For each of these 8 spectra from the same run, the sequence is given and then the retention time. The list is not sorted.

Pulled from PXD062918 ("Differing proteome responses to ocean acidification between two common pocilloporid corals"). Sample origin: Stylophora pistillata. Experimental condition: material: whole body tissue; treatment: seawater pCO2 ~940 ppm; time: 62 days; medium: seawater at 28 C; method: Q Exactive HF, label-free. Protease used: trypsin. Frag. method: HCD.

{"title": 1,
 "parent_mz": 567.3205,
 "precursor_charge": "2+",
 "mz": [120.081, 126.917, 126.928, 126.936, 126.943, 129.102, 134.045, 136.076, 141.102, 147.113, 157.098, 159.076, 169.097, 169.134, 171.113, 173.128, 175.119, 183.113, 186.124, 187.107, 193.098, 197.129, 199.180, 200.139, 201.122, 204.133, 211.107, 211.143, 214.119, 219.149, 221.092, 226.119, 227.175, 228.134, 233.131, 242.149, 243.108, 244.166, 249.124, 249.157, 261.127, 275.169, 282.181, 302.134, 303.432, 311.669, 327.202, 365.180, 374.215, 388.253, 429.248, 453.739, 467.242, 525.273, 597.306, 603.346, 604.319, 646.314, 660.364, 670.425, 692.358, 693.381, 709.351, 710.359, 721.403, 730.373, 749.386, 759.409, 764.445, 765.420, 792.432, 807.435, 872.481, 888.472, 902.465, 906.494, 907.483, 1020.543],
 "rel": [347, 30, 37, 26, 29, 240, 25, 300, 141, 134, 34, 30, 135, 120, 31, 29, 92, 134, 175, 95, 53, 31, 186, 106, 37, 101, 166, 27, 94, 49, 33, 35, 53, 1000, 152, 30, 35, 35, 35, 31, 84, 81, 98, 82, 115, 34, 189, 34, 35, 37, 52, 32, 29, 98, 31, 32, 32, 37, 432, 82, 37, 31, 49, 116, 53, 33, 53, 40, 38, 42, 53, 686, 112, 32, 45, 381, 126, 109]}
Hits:
* LNVFGTNLAGK [99%]
Peak assignments: y1+ +K (147.113) | y2+ +G (204.133) | y3+ +A (275.169) | y4+ +L (388.253) | y6+ +TN (603.346) | y7+ +G (660.364) | y8+ +F (807.435) | y9+ +V (906.494) | y10+ +N (1020.543) | b2+ +LN (228.134) | b3+ +V (327.202) | y1-H2O+ (129.102) | y2-H2O+ (186.124) | y2-NH3+ (187.107) | b2-NH3+ (211.107) | a2+ (200.139) | internal GT (159.076) | internal NV (214.119) | internal LAG (242.149) | imm F (120.081)
Elution time: 38.7 minutes

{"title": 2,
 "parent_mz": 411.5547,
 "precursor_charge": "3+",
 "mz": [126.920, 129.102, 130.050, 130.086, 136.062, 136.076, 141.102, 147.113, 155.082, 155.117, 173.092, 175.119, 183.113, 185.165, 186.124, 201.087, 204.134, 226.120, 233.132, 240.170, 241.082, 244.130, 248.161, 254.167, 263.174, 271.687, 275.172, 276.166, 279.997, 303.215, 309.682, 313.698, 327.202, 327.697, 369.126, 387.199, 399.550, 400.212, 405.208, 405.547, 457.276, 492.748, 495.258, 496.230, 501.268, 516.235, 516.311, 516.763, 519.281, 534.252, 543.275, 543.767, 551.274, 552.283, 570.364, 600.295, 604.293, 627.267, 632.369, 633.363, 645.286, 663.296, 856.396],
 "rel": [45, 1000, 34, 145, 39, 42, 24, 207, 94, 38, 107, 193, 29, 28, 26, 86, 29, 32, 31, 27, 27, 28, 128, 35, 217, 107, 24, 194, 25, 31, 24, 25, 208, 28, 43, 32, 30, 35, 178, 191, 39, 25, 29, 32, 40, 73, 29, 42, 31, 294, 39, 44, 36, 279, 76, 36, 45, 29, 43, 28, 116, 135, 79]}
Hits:
* KKAELEEETR [99%]
Peak assignments: y1+ +R (175.119) | y2+ +T (276.166) | y3+ +E (405.208) | y4+ +E (534.252) | y5+ +E (663.296) | b2++ +KK (129.102) | b4+ +AE (457.276) | b5+ +L (570.364) | y3-H2O+ (387.199) | y4-H2O+ (516.235) | y5-H2O+ (645.286) | b2-NH3+ (240.170) | precursor-H2O+++ (405.547) | internal AE-CO (173.092) | internal AE (201.087)
Elution time: 1.0 minutes

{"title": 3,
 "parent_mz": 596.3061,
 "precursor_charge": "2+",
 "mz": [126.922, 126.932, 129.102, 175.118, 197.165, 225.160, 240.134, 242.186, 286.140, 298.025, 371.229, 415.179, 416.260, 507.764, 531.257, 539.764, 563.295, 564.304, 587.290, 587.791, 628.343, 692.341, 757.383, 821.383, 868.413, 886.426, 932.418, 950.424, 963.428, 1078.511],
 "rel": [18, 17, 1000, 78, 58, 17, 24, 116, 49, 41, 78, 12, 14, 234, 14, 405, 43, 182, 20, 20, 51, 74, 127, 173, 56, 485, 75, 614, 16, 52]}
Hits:
* IKEEEM[Oxidation]QIR [99%]
Peak assignments: y1+ +R (175.118) | y3+ +QI (416.260) | y4+ +M[Oxidation] (563.295) | y5+ +E (692.341) | y6+ +E (821.383) | y7+ +E (950.424) | y8+ +K (1078.511) | y8++ (539.764) | b2+ +IK (242.186) | b3+ +E (371.229) | y5-CH4SO+ (628.343) | y6-CH4SO+ (757.383) | y7-CH4SO+ (886.426) | y7-H2O+ (932.418) | y8-CH4SO++ (507.764) | b2-NH3+ (225.160) | precursor-CH4SO++ (564.304) | precursor-NH3++ (587.791)
Elution time: 4.5 minutes

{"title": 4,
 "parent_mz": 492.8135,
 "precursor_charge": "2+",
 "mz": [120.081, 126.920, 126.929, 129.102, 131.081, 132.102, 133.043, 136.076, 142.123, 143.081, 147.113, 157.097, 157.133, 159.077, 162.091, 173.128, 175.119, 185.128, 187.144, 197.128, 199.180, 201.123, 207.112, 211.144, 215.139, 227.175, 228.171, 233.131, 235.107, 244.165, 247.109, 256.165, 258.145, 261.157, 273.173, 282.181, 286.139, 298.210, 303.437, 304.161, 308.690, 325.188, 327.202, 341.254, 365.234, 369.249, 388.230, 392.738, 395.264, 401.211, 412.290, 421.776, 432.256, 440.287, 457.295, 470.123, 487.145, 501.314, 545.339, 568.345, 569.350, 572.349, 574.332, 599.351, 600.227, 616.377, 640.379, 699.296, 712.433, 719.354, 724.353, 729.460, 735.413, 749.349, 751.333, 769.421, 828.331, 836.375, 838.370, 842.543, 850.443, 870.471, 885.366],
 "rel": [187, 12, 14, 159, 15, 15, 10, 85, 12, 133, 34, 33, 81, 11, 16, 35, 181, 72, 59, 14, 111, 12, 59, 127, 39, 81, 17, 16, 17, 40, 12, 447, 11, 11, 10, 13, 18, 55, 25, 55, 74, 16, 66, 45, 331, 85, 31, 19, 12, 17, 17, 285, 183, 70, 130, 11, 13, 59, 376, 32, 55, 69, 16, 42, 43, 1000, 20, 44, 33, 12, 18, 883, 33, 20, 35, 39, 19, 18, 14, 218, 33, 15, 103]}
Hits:
* AAILALKER [99%]
Peak assignments: y1+ +R (175.119) | y2+ +E (304.161) | y3+ +K (432.256) | y4+ +L (545.339) | y4++ (273.173) | y5+ +A (616.377) | y5++ (308.690) | y6+ +L (729.460) | y6++ (365.234) | y7+ +I (842.543) | y7++ (421.776) | y8++ +A (457.295) | b2+ +AA (143.081) | b3+ +I (256.165) | b4+ +L (369.249) | b5+ +A (440.287) | y5-NH3+ (599.351) | y6-NH3+ (712.433) | a3+ (228.171) | a4+ (341.254) | a5+ (412.290) | internal AI-CO (157.133) | internal AI (185.128) | internal IL-CO (199.180) | internal IL (227.175) | internal KE (258.145) | internal AIL (298.210)
Likely also present: ASKNPEDYAINVR (3+), giving b2+ (159.077) | y3+ (388.230) | b4+ (401.211) | y4+ (501.314) | y5+ (572.349) | y6+ (735.413) | y7+ (850.443)
Elution time: 19.0 minutes

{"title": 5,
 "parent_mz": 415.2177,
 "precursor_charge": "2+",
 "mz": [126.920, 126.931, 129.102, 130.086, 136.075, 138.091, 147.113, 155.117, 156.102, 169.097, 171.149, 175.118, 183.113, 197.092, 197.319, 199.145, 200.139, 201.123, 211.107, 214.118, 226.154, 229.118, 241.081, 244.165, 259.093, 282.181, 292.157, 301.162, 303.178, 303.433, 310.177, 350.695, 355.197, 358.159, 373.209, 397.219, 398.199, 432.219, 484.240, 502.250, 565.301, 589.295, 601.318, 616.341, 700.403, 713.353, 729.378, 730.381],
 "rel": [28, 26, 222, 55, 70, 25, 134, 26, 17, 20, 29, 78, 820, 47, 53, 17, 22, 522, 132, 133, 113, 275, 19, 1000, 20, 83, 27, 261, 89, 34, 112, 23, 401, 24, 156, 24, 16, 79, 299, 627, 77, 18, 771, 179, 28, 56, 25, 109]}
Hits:
* EVVEEPK [99%]
Peak assignments: y1+ +K (147.113) | y2+ +P (244.165) | y3+ +E (373.209) | y4+ +E (502.250) | y5+ +V (601.318) | y5++ (301.162) | y6++ +V (350.695) | b2+ +EV (229.118) | y1-H2O+ (129.102) | y1-NH3+ (130.086) | y2-H2O+ (226.154) | y3-H2O+ (355.197) | y4-H2O+ (484.240) | y5-H2O++ (292.157) | b2-H2O+ (211.107) | b3-H2O+ (310.177) | a2+ (201.123) | internal VV-CO (171.149) | internal VV (199.145) | internal EE-H2O (241.081) | internal EE (259.093) | internal VEE (358.159)
Elution time: 7.7 minutes

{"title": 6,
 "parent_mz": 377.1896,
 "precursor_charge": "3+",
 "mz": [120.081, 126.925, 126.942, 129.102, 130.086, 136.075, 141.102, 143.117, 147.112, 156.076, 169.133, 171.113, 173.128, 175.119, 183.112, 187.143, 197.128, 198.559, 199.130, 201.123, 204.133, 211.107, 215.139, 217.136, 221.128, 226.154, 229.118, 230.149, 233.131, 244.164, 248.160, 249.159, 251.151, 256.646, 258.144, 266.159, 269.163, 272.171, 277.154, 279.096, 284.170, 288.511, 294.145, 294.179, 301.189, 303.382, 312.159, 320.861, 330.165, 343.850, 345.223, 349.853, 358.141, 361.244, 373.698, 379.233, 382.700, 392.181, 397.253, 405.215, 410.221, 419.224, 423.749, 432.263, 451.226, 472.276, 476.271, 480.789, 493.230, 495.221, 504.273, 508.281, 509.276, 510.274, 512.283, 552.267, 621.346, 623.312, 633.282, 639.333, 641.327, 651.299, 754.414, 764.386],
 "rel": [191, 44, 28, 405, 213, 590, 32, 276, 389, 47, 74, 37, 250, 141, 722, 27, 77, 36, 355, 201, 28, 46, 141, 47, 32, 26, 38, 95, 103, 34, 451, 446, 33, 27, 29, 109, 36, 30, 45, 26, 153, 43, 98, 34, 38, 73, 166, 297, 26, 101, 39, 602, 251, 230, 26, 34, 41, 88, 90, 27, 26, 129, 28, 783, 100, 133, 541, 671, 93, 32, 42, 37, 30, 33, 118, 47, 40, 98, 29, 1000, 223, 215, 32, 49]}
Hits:
* EVM[Oxidation]LEDLHK [99%]
Peak assignments: y1+ +K (147.112) | y2+ +H (284.170) | y3+ +L (397.253) | y3++ (199.130) | y4+ +D (512.283) | y4++ (256.646) | y5+ +E (641.327) | y6+ +L (754.414) | y7++ +M[Oxidation] (451.226) | b2+ +EV (229.118) | y1-H2O+ (129.102) | y1-NH3+ (130.086) | y2-H2O+ (266.159) | y5-H2O+ (623.312) | y5-H2O++ (312.159) | y7-CH4SO++ (419.224) | b2-H2O+ (211.107) | b3-H2O+ (358.141) | a2+ (201.123)
Elution time: 17.4 minutes

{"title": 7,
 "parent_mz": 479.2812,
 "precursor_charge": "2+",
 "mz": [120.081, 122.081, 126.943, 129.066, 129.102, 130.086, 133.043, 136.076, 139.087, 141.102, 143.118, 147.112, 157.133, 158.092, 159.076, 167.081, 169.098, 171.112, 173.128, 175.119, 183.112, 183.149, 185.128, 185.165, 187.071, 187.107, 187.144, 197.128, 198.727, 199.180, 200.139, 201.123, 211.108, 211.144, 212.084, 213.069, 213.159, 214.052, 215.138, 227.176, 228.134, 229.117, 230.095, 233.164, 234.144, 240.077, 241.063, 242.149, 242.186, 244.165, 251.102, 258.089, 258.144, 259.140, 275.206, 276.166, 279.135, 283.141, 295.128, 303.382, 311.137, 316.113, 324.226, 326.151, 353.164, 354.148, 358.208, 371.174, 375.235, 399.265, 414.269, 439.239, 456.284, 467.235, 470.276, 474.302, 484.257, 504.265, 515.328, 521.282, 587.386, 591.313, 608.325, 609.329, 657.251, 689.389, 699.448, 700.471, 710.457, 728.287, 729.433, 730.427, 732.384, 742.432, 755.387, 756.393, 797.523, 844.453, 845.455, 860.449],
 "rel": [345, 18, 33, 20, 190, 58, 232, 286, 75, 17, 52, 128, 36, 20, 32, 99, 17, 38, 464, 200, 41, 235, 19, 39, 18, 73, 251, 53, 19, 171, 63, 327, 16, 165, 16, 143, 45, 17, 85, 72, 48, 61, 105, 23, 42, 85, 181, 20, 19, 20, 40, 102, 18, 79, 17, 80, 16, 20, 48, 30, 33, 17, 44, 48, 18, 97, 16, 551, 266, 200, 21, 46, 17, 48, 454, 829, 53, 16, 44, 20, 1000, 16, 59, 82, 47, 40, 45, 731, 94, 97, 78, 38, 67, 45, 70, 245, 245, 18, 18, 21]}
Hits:
* C[Carbamidomethyl]PIIVVTR [99%]
Peak assignments: y1+ +R (175.119) | y2+ +T (276.166) | y3+ +V (375.235) | y4+ +V (474.302) | y5+ +I (587.386) | y6+ +I (700.471) | y7+ +P (797.523) | y7++ (399.265) | b2+ +C[Carbamidomethyl]P (258.089) | b3+ +I (371.174) | b4+ +I (484.257) | y1-NH3+ (158.092) | y2-NH3+ (259.140) | y3-NH3+ (358.208) | b2-H2O+ (240.077) | b3-H2O+ (353.164) | a1+ (133.043) | a2+ (230.095) | precursor-H2O++ (470.276) | internal VT-CO (173.128) | internal VT-H2O (183.112) | internal PI-CO (183.149) | internal IV-CO (185.165) | internal II-CO (199.180) | internal VT (201.123) | internal PI (211.144) | internal IV (213.159) | internal II (227.176) | internal PII (324.226)
Elution time: 28.1 minutes

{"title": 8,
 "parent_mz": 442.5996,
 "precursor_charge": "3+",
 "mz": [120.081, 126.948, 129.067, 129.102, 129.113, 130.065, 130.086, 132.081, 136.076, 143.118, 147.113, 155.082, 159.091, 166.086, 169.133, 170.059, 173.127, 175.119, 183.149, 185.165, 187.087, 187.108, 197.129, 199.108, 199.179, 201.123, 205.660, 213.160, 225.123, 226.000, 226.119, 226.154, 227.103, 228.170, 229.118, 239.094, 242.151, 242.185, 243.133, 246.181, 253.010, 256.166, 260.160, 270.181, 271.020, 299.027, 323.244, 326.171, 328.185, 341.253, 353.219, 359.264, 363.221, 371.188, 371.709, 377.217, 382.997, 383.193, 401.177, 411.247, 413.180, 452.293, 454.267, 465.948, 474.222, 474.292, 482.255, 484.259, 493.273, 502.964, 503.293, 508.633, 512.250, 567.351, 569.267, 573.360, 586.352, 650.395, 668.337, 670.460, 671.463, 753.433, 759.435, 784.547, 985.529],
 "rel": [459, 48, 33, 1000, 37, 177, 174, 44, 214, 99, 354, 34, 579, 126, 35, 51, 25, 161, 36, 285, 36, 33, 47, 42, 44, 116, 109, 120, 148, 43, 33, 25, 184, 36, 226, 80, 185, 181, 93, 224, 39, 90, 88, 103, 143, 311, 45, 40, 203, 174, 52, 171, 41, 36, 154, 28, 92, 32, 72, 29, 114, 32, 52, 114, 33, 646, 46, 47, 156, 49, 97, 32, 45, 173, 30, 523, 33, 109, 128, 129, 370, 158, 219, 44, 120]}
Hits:
* LKVPEWVDLVK [99%]
Peak assignments: y1+ +K (147.113) | y2+ +V (246.181) | y3+ +L (359.264) | y4+ +D (474.292) | y5+ +V (573.360) | y6+ +W (759.435) | y8+ +PE (985.529) | y8++ (493.273) | b2+ +LK (242.185) | b3+ +V (341.253) | b5+ +PE (567.351) | b6+ +W (753.433) | b6++ (377.217) | b8++ +VD (484.259) | y1-H2O+ (129.102) | y1-NH3+ (130.086) | y2-H2O+ (228.170) | y6-NH3++ (371.709) | b3-H2O+ (323.244) | internal VPE (326.171) | internal VDL (328.185) | internal PEW (413.180) | internal KVPE (454.267) | internal VPEW (512.250) | imm W (159.091)
Elution time: 65.8 minutes